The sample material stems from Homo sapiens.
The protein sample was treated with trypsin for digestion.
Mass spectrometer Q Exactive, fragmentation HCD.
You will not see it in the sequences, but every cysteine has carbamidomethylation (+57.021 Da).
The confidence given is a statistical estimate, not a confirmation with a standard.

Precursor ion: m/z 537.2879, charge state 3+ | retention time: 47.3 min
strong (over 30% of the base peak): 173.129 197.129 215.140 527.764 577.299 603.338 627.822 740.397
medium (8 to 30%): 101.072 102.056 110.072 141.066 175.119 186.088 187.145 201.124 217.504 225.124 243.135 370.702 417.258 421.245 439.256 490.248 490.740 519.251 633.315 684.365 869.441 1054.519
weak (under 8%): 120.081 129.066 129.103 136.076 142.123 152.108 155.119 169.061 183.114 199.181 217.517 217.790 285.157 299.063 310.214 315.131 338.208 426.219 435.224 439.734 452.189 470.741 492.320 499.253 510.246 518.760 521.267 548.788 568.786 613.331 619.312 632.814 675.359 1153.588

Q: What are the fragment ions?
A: 175.12 (y1), 417.26 (y2), 603.34 (y3), 740.40 (y4), 370.70 (y4^2), 869.44 (y5), 435.22 (y5^2), 499.25 (y6^2), 1054.52 (y7), 527.76 (y7^2), 1153.59 (y8), 577.30 (y8^2), 627.82 (y9^2), 684.37 (y10^2), 243.14 (b2), 426.22 (y5-H2O^2), 490.25 (y6-H2O^2), 490.74 (y6-NH3^2), 518.76 (y7-H2O^2), 519.25 (y7-NH3^2), 568.79 (y8-NH3^2), 619.31 (y9-NH3^2), 675.36 (y10-H2O^2), 225.12 (b2-H2O), 338.21 (b3-H2O), 439.26 (b4-H2O), 102.06 (a1), 215.14 (a2), 173.13 (internal TV-CO), 183.11 (internal TV-H2O), 186.09 (internal GQ), 201.12 (internal TV), 285.16 (internal VGQ), 315.13 (internal GQE), 452.19 (internal GQEH), 101.07 (Q immonium), 110.07 (H immonium)

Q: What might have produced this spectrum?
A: ELLTVGQEHWK[GG]R
Estimated probability: 99%